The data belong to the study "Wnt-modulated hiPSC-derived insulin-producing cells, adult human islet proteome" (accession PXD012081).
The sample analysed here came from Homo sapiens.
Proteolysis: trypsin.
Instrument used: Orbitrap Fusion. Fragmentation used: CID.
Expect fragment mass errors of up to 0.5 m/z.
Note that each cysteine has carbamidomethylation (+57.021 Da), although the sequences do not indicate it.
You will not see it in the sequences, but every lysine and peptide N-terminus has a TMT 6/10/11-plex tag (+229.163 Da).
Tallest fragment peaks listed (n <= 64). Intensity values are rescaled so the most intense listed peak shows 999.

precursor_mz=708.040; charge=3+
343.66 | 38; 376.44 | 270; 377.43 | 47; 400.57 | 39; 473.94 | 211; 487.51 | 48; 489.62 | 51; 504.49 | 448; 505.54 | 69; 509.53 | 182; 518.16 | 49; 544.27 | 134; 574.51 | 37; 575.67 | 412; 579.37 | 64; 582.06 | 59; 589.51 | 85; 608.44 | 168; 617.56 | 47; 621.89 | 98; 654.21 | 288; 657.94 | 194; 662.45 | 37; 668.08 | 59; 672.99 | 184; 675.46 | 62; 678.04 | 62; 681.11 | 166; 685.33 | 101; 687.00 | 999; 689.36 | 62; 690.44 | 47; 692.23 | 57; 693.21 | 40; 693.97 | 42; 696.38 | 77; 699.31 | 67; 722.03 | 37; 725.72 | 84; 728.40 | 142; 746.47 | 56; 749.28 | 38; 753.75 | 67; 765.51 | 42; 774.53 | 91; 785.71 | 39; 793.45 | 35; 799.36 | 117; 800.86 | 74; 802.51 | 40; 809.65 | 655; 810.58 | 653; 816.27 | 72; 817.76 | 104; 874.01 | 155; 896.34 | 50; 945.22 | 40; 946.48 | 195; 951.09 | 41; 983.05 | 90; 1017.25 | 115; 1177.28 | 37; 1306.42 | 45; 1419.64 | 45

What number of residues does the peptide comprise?
15 residues long.

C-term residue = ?
Lysine, i.e. K.

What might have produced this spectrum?
GQELAAM(ox)ACELQAQK
Certainty: 0.99

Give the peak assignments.
y1 376.44, y2 504.49, y3 575.67, y9++ 662.45, b3 544.27, b5 728.40, b6 799.36, b7 946.48, b7++ 473.94, b8++ 509.53, b9++ 589.51, b11 1419.64, b12++ 774.53, b13++ 809.65, b14++ 874.01, y4-H2O 685.33, b12-H2O++ 765.51, b13-H2O++ 800.86, y1 isotope 377.43, y2 isotope 505.54